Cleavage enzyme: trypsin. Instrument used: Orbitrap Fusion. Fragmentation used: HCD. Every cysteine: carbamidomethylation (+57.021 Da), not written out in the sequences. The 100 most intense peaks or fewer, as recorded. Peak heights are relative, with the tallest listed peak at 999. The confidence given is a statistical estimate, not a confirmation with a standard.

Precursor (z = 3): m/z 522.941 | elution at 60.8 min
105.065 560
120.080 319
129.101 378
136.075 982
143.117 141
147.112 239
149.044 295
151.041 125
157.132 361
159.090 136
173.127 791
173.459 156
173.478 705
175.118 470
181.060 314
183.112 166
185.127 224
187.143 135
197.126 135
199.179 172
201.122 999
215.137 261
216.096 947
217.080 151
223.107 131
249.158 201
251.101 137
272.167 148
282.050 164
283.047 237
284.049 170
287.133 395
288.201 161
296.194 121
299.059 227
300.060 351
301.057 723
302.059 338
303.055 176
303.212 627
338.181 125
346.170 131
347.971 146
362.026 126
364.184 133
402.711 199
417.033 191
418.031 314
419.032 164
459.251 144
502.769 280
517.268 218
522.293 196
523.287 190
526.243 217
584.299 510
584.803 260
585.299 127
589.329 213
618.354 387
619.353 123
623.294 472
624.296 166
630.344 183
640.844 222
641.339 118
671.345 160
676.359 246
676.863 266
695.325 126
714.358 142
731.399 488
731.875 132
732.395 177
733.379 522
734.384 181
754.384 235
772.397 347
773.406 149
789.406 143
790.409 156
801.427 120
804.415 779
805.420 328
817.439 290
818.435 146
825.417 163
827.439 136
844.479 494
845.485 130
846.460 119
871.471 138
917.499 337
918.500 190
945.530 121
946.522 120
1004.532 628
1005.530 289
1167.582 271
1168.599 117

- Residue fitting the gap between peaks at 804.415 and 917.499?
  The gap comes to 113.084. The residue that fits is leucine or isoleucine (L/I), residue mass 113.084.

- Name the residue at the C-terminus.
  Arginine, symbol R.

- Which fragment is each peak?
  m/z 136.075: imm Y
m/z 175.118: y1
m/z 216.096: b2
m/z 287.133: b3
m/z 303.212: y2
m/z 364.184: internal LYS
m/z 402.711: y7^2
m/z 459.251: y8^2
m/z 502.769: y9^2
m/z 517.268: precursor-NH3^3
m/z 584.299: y10^2
m/z 584.803: y10^2 iso1
m/z 618.354: y5
m/z 619.353: y5 iso1
m/z 640.844: y11^2
m/z 676.359: y12^2
m/z 676.863: y12^2 iso1
m/z 731.875: y13-NH3^2
m/z 733.379: y6
m/z 734.384: y6 iso1
m/z 804.415: y7
m/z 805.420: y7 iso1
m/z 917.499: y8
m/z 918.500: y8 iso1
m/z 1004.532: y9
m/z 1005.530: y9 iso1
m/z 1167.582: y10

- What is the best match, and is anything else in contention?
  SQALYSLADSLDKR (99%)

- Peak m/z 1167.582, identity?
  m/z 1167.582 is due to y10, that is, the last 10 residues (YSLADSLDKR), charge 1+.